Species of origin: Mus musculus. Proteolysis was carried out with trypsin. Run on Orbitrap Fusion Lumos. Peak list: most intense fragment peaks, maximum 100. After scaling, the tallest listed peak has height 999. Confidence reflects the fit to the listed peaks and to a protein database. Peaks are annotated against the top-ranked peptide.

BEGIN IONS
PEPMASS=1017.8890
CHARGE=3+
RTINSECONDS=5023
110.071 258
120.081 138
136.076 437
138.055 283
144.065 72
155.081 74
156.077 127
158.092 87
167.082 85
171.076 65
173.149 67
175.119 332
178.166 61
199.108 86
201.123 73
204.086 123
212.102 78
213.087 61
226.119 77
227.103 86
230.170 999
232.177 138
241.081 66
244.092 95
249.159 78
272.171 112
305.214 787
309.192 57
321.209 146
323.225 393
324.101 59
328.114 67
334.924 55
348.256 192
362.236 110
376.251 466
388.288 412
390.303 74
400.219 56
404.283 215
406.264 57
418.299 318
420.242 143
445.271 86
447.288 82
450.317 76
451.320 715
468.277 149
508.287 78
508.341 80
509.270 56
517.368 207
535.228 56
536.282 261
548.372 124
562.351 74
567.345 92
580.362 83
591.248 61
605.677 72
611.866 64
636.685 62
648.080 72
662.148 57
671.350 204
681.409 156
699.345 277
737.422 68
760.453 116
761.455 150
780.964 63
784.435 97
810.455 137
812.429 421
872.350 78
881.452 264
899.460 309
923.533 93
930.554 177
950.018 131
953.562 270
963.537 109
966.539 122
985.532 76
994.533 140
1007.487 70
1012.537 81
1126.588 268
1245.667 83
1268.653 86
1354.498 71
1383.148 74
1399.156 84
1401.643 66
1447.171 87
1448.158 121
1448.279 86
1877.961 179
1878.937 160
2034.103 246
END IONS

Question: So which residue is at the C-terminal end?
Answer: Lysine (K).

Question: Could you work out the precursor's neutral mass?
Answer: Subtract 1.00728 from the m/z and multiply the result by 3: 3050.645 Da.

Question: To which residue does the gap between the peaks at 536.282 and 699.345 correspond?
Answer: The difference is 163.063, which corresponds to tyrosine (Y), residue mass 163.063.

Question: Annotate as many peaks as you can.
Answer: {"451.320": "y1", "580.362": "y2", "681.409": "y3", "810.455": "y4", "923.533": "y5", "1268.653": "y8", "963.537": "y11^2+", "376.251": "b1", "536.282": "b2", "699.345": "b3", "812.429": "b4", "899.460": "b5", "1012.537": "b6", "1126.588": "b7", "950.018": "b11^2+", "562.351": "y2-18", "881.452": "b5-18", "994.533": "b6-18", "348.256": "a1", "508.287": "a2", "671.350": "a3", "784.435": "a4", "136.076": "Y immonium", "305.214": "intact tag"}

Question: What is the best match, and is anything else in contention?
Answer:
* [TMTpro]-AC[Carbamidomethyl]YLSINPQK[TMTpro]DETLETEK[TMTpro]	confident, 99%

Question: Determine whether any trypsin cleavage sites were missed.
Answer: 1, located after K10.